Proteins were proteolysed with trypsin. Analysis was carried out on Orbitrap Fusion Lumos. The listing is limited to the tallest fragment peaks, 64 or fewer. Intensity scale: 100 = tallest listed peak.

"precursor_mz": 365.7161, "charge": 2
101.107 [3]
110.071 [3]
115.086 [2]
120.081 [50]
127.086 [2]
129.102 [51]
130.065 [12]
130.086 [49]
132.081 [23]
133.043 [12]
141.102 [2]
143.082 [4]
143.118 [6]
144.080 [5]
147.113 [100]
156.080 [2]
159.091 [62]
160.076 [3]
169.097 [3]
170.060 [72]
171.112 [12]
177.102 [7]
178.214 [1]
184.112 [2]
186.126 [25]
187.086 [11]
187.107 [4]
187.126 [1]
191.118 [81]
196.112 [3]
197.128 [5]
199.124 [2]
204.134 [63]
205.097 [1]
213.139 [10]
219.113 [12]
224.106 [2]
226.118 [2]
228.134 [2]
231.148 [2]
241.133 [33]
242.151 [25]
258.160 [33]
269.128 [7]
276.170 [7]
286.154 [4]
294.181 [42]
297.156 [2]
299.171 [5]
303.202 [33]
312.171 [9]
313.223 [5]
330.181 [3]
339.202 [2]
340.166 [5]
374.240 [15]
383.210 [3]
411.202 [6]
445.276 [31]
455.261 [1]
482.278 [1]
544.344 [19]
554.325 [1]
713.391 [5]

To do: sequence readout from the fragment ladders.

With m/z 365.7161 and charge 2+, the precursor has a neutral mass of 729.418 Da.

For the y series, read from the C-terminus and start from water plus a proton (19.018):
y1 147.113: +128.095 = K
y2 204.134: +57.021 = G
y3 303.202: +99.068 = V
y4 374.240: +71.038 = A
y5 445.276: +71.036 = A
y6 544.344: +99.068 = V
From the end of the y ladder to the whole peptide (MH+): 186.08 = W

The peptide in the match is WVAAVGK, at 729.417 Da by calculation.

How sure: 0.99
Annotation:
101.107 → Imm-K
115.086 → int. AA-CO
129.102 → y1-H2O
130.086 → y1-NH3
143.082 → int. AA
143.118 → int. VA-CO
147.113 → y1
159.091 → Imm-W
171.112 → int. VA
187.107 → y2-NH3
204.134 → y2
228.134 → int. AVG
242.151 → int. VAA
258.160 → a2
286.154 → b2
299.171 → int. AAVG
303.202 → y3
374.240 → y4
445.276 → y5
544.344 → y6